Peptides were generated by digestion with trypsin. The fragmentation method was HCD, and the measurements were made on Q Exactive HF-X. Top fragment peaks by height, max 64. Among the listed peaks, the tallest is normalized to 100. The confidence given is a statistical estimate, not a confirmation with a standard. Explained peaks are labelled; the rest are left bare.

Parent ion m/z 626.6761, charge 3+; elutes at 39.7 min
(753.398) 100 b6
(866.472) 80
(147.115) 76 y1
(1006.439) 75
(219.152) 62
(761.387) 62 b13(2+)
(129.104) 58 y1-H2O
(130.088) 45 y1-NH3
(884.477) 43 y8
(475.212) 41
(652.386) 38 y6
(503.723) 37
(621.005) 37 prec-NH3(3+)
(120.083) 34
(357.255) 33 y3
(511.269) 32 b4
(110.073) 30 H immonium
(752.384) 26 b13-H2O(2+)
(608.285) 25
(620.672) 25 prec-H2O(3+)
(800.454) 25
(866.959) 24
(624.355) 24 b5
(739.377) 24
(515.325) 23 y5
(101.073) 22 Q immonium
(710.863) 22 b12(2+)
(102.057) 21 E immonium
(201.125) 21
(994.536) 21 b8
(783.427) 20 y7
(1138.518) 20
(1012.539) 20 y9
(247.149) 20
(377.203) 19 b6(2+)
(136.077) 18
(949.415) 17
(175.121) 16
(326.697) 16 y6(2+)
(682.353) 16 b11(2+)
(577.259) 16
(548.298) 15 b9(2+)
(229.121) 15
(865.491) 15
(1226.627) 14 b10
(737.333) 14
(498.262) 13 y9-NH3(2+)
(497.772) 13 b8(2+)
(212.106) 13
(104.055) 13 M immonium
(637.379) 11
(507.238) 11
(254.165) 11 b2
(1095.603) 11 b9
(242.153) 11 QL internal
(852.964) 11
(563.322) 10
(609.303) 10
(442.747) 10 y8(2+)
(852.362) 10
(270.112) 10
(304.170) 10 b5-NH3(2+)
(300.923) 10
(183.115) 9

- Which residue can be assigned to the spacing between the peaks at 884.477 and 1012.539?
  They sit 128.062 apart, and that matches glutamine (Q) (residue mass 128.059).

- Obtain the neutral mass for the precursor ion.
  The m/z less the proton mass (1.00728), all multiplied by 3, is 1877.006 Da.

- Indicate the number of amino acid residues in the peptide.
  It contains 16 residues.

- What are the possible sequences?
  * RPEQLEIQTMHGTPLK - 0.98
Looks chimeric with: VFGPDETMSNR, 2+, precursor 626.79. Ions: 175.12 -> y1 | 247.15 -> b2 | 507.24 -> y4 | 737.33 -> y6 | 852.36 -> y7 | 949.42 -> y8 | 1006.44 -> y9